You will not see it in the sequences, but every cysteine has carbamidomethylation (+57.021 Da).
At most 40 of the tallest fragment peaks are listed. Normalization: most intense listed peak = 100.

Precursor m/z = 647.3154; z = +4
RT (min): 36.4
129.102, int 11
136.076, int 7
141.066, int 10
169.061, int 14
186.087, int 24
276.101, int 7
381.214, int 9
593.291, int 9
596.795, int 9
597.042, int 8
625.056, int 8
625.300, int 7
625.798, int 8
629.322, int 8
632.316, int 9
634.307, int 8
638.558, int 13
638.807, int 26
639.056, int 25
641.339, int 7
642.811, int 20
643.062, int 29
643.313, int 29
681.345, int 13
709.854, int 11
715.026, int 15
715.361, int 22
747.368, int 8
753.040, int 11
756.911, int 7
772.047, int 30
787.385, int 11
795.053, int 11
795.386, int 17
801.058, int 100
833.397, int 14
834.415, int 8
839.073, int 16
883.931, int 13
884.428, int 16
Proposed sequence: ANSGNTFKYGQGQVHYQLPDFSK, 0.99
Modifications: none; Theoretical neutral mass: 2585.2299 Da; Neutral mass: 2585.232 Da
Assignments:
* 129.102 = y1-18
* 136.076 = imm Y
* 169.061 = b2-17
* 186.087 = b2
* 381.214 = y3
* 593.291 = y5
* 632.316 = y16(3+)
* 642.811 = p-18(4+)
* 643.062 = p-17(4+)
* 643.313 = p-17(4+) iso1
* 681.345 = y11(2+)
* 709.854 = y12(2+)
* 715.026 = y18(3+)
* 715.361 = y18(3+) iso1
* 753.040 = y19(3+)
* 772.047 = y20(3+)
* 801.058 = y21(3+)
* 839.073 = y22(3+)
* 883.931 = y15(2+)
* 884.428 = y15(2+) iso1

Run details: The sample: run type: standard. Fragmentation method: HCD. Source: synthetic peptides.